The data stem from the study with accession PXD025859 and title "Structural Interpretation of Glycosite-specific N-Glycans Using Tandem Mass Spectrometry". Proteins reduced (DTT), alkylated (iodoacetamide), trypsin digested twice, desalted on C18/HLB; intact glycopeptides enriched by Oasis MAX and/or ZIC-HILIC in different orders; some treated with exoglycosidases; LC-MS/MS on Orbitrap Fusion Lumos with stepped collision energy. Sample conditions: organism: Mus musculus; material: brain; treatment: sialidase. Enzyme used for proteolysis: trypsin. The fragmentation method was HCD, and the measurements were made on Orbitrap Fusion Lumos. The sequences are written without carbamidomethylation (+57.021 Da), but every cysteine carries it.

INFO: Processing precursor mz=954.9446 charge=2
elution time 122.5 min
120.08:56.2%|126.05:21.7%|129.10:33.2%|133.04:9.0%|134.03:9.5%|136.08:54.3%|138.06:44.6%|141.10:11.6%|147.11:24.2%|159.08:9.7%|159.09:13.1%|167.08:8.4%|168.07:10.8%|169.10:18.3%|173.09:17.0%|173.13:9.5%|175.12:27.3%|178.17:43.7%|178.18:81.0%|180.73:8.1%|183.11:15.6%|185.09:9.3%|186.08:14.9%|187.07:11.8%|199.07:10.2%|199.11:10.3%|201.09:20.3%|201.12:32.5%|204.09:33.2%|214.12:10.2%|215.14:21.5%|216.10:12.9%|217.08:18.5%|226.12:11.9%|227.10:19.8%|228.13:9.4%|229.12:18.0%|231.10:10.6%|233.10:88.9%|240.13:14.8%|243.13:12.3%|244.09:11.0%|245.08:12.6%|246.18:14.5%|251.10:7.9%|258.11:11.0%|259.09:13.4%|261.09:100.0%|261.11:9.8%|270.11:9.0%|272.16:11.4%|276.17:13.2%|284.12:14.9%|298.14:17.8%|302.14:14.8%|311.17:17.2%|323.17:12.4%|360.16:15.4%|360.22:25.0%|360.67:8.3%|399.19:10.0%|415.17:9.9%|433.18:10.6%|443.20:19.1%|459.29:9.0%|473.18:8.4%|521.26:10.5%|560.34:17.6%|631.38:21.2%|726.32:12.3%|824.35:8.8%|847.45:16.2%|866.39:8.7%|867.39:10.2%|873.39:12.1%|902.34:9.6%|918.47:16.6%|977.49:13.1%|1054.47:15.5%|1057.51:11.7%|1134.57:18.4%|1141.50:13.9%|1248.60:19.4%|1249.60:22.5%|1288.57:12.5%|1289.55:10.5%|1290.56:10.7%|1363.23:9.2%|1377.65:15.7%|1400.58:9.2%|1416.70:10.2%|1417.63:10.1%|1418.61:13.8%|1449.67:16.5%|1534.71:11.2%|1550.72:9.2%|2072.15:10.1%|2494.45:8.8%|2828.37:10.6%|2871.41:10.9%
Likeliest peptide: CVVTAEDGTESEATVNVK
Estimated probability: 75%
Also possible: CVVTAEDGTQ[+0.9840]SEATVNVK, probability 10%
More than one sequence is compatible with the scan.
Fragment annotation, taking the likeliest candidate: 129.10 y1-H2O; 360.22 y3; 147.11 y1; 1249.60 y12; 631.38 y6; 1134.57 y11; 560.34 y5; 1449.67 y14; 847.45 y8; 246.18 y2; 1550.72 y15; 459.29 y4; 133.04 a1